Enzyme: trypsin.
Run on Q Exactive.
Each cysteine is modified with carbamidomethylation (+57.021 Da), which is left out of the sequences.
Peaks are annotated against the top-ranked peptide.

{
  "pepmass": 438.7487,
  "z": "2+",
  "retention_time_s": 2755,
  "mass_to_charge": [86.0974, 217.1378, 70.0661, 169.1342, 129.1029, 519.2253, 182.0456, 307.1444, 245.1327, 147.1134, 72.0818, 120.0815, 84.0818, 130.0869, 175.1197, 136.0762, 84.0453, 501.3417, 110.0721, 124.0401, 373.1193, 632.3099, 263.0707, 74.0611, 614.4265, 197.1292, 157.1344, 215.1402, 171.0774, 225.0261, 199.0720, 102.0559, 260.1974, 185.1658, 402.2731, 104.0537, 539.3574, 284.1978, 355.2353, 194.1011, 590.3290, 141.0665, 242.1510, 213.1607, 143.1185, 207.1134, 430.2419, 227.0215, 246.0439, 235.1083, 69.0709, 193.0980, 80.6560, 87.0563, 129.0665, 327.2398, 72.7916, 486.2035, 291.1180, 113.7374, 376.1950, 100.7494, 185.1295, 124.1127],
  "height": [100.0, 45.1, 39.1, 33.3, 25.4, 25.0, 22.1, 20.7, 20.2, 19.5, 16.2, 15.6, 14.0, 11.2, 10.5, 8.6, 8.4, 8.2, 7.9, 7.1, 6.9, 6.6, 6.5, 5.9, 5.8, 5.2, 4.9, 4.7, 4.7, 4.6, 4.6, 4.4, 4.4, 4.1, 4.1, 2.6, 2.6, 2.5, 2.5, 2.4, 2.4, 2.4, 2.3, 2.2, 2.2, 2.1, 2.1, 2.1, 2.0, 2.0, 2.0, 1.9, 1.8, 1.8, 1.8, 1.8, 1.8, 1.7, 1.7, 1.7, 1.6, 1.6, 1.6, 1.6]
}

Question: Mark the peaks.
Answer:
m/z 147.11: y1
m/z 260.20: y2
m/z 402.27: y4
m/z 501.34: y5
m/z 614.43: y6
m/z 263.07: b2
m/z 129.10: y1-H2O
m/z 130.09: y1-NH3
m/z 199.07: b2-CH4SO
m/z 242.15: internal VAA
m/z 284.20: internal IVA
m/z 355.24: internal IVAA
m/z 72.08: imm. V
m/z 84.08: imm. K-NH3
m/z 86.10: imm. L/I
m/z 104.05: imm. M

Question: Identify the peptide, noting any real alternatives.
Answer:
- DM[Oxidation]IVAAIK [98%]